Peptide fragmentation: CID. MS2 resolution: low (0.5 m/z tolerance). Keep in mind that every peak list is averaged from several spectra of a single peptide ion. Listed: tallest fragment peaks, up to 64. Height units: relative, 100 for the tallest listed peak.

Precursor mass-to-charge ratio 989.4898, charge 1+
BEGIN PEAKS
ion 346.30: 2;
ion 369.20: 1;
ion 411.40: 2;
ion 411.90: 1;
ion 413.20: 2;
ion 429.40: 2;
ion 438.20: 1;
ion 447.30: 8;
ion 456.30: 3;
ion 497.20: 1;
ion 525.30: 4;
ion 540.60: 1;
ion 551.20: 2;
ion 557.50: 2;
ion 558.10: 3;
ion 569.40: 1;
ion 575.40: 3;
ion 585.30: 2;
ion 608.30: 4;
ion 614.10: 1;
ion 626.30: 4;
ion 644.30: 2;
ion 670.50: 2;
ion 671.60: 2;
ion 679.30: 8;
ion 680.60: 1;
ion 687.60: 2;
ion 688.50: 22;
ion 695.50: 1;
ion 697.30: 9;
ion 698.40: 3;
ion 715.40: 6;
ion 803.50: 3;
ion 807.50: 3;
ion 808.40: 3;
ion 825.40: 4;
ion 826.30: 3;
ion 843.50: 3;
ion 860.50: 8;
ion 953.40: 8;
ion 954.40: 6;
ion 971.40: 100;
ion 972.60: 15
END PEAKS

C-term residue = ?
The residue is lysine (K).

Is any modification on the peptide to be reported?
No, none to report.

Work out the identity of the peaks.
mz,ion
447.30,y4+
525.30,b5-H2O+
575.40,y5+
626.30,b6-H2O+
688.50,y6+
697.30,b7-H2O+
698.40,b7-H2O+ 13C
715.40,b7+
803.50,y7+
825.40,b8-H2O+
860.50,y8+
971.40,p-H2O+

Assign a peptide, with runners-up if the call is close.
EGDIQTAQK, probability 99%